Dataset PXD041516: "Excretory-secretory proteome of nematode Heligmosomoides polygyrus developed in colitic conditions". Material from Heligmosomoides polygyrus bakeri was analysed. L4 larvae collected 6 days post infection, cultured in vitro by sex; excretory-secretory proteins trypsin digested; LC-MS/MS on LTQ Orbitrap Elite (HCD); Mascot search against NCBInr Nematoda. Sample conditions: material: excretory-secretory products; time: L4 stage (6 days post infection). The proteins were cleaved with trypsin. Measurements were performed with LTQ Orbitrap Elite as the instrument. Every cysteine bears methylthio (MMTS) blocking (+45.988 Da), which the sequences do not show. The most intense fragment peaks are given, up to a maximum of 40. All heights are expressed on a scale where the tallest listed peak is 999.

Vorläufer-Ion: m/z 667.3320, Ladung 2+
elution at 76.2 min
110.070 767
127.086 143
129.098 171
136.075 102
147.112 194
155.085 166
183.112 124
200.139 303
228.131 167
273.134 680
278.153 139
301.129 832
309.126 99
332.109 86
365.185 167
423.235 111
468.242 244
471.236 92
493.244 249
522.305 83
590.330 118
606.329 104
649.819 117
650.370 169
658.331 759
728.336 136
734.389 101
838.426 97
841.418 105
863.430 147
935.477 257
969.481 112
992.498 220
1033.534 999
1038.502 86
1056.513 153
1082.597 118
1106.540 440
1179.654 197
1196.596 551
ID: QVNGPGMQVTFR
Conf.: 0.90
PTMs: none; Elemental formula: C57H92N18O17S; Precursor mass error: -8.5 ppm; Intensity explained: 29%; Bond coverage: 7 of 11; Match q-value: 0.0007; Measured neutral mass: 1332.649 Da; Stretches of unproven order: Q1-V2, G6-M7, T10-R12
Annotation:
423.24 y3 +TFR
522.31 y4 +V
650.37 y5 +Q
838.43 y7 +GM
935.48 y8 +P
468.24 y8++
992.50 y9 +G
1106.54 y10 +N
228.13 b2 +QV
200.14 a2
658.33 precursor-H2O++